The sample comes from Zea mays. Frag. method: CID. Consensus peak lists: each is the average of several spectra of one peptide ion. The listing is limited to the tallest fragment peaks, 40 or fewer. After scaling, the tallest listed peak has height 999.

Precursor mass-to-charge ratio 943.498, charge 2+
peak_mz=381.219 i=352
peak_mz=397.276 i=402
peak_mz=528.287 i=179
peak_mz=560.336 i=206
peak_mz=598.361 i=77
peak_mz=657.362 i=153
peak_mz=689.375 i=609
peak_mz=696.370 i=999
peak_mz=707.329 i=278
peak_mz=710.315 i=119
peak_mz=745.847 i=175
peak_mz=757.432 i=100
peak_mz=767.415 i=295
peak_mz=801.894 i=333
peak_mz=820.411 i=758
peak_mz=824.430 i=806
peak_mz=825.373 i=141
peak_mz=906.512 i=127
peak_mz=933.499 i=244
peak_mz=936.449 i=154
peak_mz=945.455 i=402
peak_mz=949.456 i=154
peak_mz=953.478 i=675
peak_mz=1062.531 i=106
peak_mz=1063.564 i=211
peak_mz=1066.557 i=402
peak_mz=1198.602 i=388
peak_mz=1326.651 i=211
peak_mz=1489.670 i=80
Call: GLILYEMIEGAPAFHPK
Match confidence: 99%
Mods: none | Elemental formula: C89H136N20O23S | Theoretical neutral mass: 1884.9808 Da | Explained intensity: 75% | Cleavages seen: 11 of 16 | Residues whose order the peaks leave open: G1-I3, P12-A13, H15-K17
Identified fragments: 696.370 -> y6, 824.430 -> y8, 820.411 -> b7, 953.478 -> y9, 689.375 -> b6, 397.276 -> b4, 1066.557 -> y10, 381.219 -> y3, 801.894 -> y14++, 767.415 -> y7, 933.499 -> b8, 1326.651 -> y12, 560.336 -> b5, 528.287 -> y4, 936.449 -> y9-NH3, 1062.531 -> b9, 1489.670 -> y13